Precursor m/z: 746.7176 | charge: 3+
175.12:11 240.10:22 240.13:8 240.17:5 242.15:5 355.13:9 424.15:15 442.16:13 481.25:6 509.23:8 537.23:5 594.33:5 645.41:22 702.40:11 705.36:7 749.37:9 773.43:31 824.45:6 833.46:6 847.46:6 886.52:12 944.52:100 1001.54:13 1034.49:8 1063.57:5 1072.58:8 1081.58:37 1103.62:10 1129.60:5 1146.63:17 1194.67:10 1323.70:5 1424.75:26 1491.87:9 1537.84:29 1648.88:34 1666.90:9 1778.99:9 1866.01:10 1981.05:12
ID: EQDSIQLTELHPSDFPLLR
Probability correct: 0.50
Close rivals: EQDSLQLTELHPSDFPLLR, 0.50
The sequence fits with Ile and with Leu.
Fragment matches for the leading candidate: 944.52 y8 | 1081.58 y9 | 1648.88 y14-NH3 | 1537.84 y13 | 1424.75 y12 | 240.10 b2-H2O | 645.41 y5 | 442.16 b4-H2O | 1981.05 y17 | 175.12 y1 | 1866.01 y16 | 1194.67 y10 | 1778.99 y15 | 355.13 b3-H2O | 833.46 y14^2+ | 481.25 TELH internal | 847.46 y7 | 824.45 y14-H2O^2+ | 1323.70 y11 | 242.15 IQ internal | 1063.57 y9-H2O

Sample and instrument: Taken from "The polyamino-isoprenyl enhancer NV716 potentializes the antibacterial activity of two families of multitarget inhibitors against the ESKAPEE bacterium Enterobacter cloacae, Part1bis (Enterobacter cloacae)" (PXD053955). The biological source of the sample is Enterobacter cloacae. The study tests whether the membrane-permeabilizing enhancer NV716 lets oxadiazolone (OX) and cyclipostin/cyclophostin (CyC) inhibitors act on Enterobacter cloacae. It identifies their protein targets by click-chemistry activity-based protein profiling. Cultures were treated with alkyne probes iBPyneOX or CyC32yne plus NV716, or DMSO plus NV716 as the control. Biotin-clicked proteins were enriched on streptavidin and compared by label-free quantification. Proteolysis: trypsin. These spectra were measured on Q Exactive Plus. Processing: isotope clusters collapsed and converted to charge 1; other peaks left as measured.